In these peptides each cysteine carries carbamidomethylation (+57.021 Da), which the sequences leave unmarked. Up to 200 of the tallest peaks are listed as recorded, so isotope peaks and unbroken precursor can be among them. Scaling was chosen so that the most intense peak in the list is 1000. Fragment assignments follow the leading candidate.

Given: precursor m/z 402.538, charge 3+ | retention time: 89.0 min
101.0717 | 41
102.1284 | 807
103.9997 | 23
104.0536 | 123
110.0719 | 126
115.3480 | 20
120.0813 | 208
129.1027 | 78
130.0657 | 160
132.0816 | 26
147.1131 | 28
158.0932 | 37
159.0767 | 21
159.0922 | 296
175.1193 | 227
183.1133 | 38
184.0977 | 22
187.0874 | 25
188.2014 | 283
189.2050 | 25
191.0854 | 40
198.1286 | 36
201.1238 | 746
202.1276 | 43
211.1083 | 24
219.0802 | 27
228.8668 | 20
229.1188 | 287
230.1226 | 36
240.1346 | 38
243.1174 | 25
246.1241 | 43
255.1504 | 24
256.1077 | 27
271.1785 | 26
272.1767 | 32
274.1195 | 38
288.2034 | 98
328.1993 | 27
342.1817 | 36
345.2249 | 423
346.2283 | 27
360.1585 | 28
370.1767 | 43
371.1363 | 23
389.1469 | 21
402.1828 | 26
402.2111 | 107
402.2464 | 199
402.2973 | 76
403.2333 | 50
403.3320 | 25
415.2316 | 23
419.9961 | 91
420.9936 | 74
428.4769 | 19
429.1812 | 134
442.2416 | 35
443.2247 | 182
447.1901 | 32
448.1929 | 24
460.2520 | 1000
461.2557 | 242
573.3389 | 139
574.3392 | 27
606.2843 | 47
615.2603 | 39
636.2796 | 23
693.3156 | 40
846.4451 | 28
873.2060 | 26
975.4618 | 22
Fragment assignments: y1 175.1193, y2 288.2034, y3 345.2249, y4 460.2520, y5 573.3389, y7 846.4451, b2 229.1188, b3 360.1585, b4 447.1901, y1-NH3 158.0932, y2-NH3 271.1785, y3-NH3 328.1993, y4-H2O 442.2416, y4-NH3 443.2247, b2-H2O 211.1083, b4-H2O 429.1812, b5-H2O 615.2603, a2 201.1238, internal MS-CO 191.0854, internal MS 219.0802, internal SW-CO 246.1241, internal SW-H2O 256.1077, internal SW 274.1195, imm(M) 104.0536, imm(W) 159.0922, a2+i 202.1276, b2+i 230.1226, y3+i 346.2283, y4+i 461.2557, y5+i 574.3392
Match: DLMSWIN[Deamidated]GIR, probability 99%
PTMs: deamidation on N7 | Chemical formula: C53H84N14O16S | Matched intensity: 59% | Source protein: Spectrin alpha chain, non-erythrocytic 1 (SPTAN1, Q13813) | Residues: 1350-1359 | Species: Homo sapiens | Measured neutral mass: 1204.592 Da

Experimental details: The sample was taken from Homo sapiens. The sample: material: kidney tissue; method: LC-MS/MS, Q Exactive HF. Proteins were cut into peptides with trypsin. Fragmentation mode: HCD.